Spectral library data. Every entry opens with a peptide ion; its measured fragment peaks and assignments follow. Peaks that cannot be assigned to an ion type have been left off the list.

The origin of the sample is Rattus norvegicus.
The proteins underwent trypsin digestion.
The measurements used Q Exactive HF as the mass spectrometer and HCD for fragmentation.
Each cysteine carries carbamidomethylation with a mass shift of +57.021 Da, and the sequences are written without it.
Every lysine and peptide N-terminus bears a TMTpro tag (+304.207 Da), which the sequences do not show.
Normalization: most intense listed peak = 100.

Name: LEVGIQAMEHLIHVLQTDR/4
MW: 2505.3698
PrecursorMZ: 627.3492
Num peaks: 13
158.0923 25 y1-NH3
175.1189 73 y1
305.2142 83 intact tag
390.3026 19 a1
391.1937 17 y3
418.2982 100 b1
547.3401 86 b2
632.3356 47 y5
646.4093 24 b3
703.4316 81 b4
731.4007 34 y6
868.4622 47 y7
981.5422 26 y8
Estimated confidence: very high, 99%

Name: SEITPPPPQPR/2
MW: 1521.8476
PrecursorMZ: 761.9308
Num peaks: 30
158.0924 6 y1-NH3
175.1189 19 y1
195.1127 10 internal PP
226.1184 9 internal PQ
255.1449 24 y2-NH3
272.1714 25 y2
305.2139 16 intact tag
323.1709 23 internal PPQ
364.2510 7 a1
392.2457 24 b1
420.2240 18 internal PPPQ
480.2556 6 y4-NH3
493.2935 14 a2
497.2833 8 y4
503.2783 6 b2-H2O
517.2766 22 internal PPPPQ
521.2888 61 b2
577.3090 38 y5-NH3
594.3354 23 y5
606.3777 12 a3
634.3727 33 b3
674.3616 24 y6-NH3
691.3900 30 y6
717.4097 26 b4-H2O
735.4205 37 b4
771.4145 41 y7-NH3
788.4409 100 y7
889.4882 20 y8
1002.5720 18 y9
1131.6156 10 y10
Estimated confidence: very high, 99%